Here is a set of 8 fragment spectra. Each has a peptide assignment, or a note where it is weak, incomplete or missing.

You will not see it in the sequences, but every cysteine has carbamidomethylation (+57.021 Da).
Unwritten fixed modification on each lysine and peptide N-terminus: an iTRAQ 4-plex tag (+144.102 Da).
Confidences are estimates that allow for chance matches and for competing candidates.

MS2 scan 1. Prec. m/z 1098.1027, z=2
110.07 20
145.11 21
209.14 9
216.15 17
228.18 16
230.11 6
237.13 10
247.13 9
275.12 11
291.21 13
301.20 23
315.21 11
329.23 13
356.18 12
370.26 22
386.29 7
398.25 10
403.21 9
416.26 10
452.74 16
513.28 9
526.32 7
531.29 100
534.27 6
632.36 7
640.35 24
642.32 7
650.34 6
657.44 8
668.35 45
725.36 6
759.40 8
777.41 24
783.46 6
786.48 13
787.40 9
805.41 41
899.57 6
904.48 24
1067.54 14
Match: none found

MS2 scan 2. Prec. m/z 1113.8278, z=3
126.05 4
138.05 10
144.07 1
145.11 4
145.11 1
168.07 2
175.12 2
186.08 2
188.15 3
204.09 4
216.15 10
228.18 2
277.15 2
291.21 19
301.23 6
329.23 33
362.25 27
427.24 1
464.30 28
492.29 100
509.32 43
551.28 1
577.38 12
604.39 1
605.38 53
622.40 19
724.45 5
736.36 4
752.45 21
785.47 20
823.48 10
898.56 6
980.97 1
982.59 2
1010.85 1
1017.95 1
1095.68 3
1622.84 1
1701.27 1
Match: no reliable match

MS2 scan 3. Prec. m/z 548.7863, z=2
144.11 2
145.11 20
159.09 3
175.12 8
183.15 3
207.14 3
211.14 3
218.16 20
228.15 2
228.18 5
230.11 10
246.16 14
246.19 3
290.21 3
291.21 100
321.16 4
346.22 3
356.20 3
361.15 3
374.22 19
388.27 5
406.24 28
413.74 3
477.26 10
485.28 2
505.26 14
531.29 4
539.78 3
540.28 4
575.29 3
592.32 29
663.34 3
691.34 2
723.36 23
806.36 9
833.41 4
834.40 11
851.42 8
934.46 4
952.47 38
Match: unassigned

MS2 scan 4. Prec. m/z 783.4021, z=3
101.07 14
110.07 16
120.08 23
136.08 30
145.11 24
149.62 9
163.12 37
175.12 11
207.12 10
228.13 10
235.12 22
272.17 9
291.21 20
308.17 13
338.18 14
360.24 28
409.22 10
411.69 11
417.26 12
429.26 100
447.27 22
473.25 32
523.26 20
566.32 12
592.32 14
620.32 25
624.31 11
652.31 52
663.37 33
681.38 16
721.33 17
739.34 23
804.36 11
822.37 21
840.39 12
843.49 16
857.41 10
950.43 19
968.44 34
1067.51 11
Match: not identified

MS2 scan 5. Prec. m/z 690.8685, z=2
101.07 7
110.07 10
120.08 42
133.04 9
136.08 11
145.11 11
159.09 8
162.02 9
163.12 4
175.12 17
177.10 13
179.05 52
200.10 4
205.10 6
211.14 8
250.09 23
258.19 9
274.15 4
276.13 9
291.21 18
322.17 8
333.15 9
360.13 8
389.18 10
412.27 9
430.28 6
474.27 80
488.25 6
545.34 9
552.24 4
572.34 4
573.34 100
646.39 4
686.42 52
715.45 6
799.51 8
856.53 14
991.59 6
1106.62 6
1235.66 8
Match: no peptide assigned

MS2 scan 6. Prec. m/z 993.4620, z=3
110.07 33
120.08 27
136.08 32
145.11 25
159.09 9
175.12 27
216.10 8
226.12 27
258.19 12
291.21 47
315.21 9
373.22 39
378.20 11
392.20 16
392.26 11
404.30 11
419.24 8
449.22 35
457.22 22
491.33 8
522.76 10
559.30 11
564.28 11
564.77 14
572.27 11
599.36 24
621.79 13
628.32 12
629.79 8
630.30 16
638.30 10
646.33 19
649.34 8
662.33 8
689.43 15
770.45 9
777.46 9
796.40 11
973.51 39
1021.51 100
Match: unknown

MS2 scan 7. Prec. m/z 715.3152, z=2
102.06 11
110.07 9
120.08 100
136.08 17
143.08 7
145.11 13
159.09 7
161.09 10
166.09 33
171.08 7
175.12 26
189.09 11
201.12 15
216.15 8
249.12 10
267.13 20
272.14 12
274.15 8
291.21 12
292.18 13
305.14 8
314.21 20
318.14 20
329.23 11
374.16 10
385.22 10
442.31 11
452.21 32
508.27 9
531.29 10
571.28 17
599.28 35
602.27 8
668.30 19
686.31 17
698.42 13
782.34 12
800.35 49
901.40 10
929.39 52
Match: none found

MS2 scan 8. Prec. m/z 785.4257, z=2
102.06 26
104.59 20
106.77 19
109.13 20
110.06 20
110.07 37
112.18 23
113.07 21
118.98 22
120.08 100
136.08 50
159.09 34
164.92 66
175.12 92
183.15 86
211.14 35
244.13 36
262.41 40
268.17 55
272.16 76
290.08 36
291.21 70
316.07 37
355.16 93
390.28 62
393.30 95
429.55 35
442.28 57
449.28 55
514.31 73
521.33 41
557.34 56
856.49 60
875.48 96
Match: unidentified

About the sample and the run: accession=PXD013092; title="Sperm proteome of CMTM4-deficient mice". The sample was sourced from Mus musculus. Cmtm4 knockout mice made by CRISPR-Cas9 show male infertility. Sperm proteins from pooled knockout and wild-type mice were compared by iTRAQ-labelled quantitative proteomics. Recorded for this sample: material: sperm; itraq mix: Cmtm4 knockout and wild type. Protein digestion was performed with trypsin. Instrument used: Q Exactive.